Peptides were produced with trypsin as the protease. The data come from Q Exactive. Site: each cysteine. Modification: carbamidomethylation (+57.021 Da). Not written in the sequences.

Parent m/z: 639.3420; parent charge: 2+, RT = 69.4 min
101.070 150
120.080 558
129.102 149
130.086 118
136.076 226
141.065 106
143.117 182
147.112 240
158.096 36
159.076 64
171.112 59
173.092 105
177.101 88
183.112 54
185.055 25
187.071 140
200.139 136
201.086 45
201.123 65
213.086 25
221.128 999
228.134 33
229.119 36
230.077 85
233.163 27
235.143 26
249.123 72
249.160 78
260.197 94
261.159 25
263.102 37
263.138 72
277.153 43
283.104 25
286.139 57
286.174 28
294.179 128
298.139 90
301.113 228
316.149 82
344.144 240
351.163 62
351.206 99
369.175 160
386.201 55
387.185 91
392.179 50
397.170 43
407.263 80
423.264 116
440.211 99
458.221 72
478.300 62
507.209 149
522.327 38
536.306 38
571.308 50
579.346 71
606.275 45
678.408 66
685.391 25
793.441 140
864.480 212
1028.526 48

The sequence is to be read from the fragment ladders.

Given a precursor m/z of 639.3420 and a charge of 2+, the neutral mass equals 1276.669 Da.

y fragments, read from the C-terminus, starting with one water and one proton (19.018):
y1 147.112: +128.094 = K
y2 294.179: +147.067 = F
y3 407.263: +113.084 = L/I
y4 478.300: +71.037 = A
y5 579.346: +101.046 = T
y6 678.408: +99.062 = V
y7 793.441: +115.033 = D
y8 864.480: +71.039 = A
From: last y ion; to: whole peptide (MH+); difference: 413.20 = an unresolved gap

b series, N-terminal residue first, counted from a proton (1.007):
b? 187.071: +186.064 = a gap that may be W, or A + D, or E + G (this step gives no order)
b? 301.113: +114.042 = N

b 301.113 plus y 864.480 differs from the neutral mass plus two protons by 113.09 = L/I

Together the steps give [186.064]NLADVTALFK, with each open stretch written as its mass. L stands for leucine or isoleucine, which have the same mass.

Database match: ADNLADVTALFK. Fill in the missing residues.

The gap of 186.064 is AD, calculated 186.064.
The peptide's calculated mass is 1276.666 Da.

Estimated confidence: 0.99
Fragment annotation: 120.080: imm(F), 129.102: y1-H2O, 130.086: y1-NH3, 147.112: y1, 159.076: a2, 187.071: b2, 277.153: y2-NH3, 283.104: b3-H2O, 286.139: ADV internal, 286.174: TAL internal, 294.179: y2, 298.139: DVT-H2O internal, 301.113: b3, 316.149: DVT internal, 387.185: ADVT internal, 397.170: b4-NH3, 407.263: y3, 478.300: y4, 579.346: y5, 678.408: y6, 793.441: y7, 864.480: y8